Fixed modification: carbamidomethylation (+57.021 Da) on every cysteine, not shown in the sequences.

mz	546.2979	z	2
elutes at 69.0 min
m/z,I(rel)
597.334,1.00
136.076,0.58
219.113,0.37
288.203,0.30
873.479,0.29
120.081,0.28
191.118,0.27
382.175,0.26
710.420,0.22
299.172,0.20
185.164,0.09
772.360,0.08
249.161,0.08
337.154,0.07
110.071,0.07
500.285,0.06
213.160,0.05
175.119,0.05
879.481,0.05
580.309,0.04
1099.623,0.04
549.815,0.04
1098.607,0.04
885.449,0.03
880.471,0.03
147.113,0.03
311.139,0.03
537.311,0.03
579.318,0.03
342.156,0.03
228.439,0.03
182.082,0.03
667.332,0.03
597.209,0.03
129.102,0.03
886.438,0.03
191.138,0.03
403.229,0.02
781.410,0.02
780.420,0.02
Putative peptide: AFYLPPDLR [confident, 99%]
Modified residues: none
Chemical formula: C53H78N12O13
Monoisotopic mass: 1090.5811 Da
Precursor mass error: +0.1 ppm
Intensity explained: 80%
Bond coverage: 7 of 8
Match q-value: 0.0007
Peptide ends: one end was not made by the enzyme
Ions assigned:
mz,ion
597.334,y5
136.076,immonium Y
219.113,b2
288.203,y2
873.479,y7
120.081,immonium F
191.118,a2
382.175,b3
710.420,y6
299.172,y5^2+
500.285,y4
175.119,y1
580.309,y5-NH3
311.139,FY internal
579.318,y5-H2O
403.229,y3

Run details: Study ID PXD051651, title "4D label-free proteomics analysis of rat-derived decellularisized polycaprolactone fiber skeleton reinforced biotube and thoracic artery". This sample is of Rattus norvegicus origin. Sample conditions: material: decellularized polycaprolactone fiber reinforced biotube. The digestion used trypsin. The peptide ions were fragmented by HCD; the mass spectrometer was Orbitrap Fusion.